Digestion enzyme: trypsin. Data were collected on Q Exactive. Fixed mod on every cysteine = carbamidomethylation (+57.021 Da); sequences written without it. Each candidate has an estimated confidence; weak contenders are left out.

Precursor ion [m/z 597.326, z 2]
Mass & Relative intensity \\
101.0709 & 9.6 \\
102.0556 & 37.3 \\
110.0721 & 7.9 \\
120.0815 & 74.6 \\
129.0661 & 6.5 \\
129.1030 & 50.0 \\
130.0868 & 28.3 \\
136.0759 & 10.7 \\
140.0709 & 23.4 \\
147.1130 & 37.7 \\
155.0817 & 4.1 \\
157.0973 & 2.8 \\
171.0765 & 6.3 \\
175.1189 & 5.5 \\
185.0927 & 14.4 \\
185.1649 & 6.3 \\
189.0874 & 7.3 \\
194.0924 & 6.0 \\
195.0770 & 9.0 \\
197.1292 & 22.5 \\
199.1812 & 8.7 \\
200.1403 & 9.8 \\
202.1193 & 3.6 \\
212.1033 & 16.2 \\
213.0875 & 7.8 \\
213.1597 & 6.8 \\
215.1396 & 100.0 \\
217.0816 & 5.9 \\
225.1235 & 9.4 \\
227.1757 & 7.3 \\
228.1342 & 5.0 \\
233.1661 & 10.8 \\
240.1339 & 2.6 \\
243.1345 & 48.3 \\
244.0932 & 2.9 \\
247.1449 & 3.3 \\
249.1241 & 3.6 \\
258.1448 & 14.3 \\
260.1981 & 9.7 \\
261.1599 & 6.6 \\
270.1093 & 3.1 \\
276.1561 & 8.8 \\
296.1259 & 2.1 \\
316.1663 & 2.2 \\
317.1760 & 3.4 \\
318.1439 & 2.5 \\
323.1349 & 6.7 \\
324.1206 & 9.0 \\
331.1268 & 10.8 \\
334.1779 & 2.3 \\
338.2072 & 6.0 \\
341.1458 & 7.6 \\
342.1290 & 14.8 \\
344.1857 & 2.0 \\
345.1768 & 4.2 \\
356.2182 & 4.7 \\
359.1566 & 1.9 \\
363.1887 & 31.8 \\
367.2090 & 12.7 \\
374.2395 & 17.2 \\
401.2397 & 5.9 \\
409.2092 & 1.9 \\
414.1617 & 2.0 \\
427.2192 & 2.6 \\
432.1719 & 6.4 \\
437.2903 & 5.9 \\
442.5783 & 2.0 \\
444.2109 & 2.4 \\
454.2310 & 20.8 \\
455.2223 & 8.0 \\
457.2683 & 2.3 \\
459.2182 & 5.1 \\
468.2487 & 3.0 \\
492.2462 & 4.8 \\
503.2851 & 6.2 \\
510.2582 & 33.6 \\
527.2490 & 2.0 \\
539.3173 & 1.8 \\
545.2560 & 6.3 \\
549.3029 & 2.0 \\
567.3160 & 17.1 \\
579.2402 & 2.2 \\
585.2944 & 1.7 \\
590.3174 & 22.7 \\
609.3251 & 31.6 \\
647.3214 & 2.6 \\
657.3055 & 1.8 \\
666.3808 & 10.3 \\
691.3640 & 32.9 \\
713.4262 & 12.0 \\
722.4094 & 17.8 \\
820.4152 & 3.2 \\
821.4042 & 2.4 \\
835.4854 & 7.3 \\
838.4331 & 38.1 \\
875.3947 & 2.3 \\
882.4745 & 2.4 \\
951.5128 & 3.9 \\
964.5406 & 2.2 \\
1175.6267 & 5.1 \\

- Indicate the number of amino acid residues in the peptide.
  Number of residues: 10.

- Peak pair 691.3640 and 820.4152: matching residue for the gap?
  The gap amounts to 129.0512; the matching residue is glutamate (E) at residue mass 129.0426.

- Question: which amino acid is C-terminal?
  Lysine, symbol K.

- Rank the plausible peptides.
  * ELIFTSENLK: almost certain, 99%

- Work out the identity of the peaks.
  y1 = 147.1130, y2 = 260.1981, y3 = 374.2395, y5 = 590.3174, y7 = 838.4331, y8 = 951.5128, b2 = 243.1345, b3 = 356.2182, b4 = 503.2851, b6 = 691.3640, b7 = 820.4152, y1-H2O = 129.1030, y1-NH3 = 130.0868, y7-NH3 = 821.4042, b2-H2O = 225.1235, b3-H2O = 338.2072, a1 = 102.0556, a2 = 215.1396, int(TS-H2O) = 171.0765, int(TS) = 189.0874, int(LI-CO) = 199.1812, int(NL-CO) = 200.1403, int(SE) = 217.0816, int(LI) = 227.1757, int(NL) = 228.1342, int(IF-CO) = 233.1661, int(EN) = 244.0932, int(FT) = 249.1241, int(IF) = 261.1599, int(SEN) = 331.1268, int(TSEN) = 432.1719, int(SENL) = 444.2109, imm(F) = 120.0815
Likely also present: QTELIVFSEK (2+, m/z 597.32): y2 = 276.1561, b3 = 359.1566, y3 = 363.1887, y4 = 510.2582, y5 = 609.3251, y6 = 722.4094, y8 = 964.5406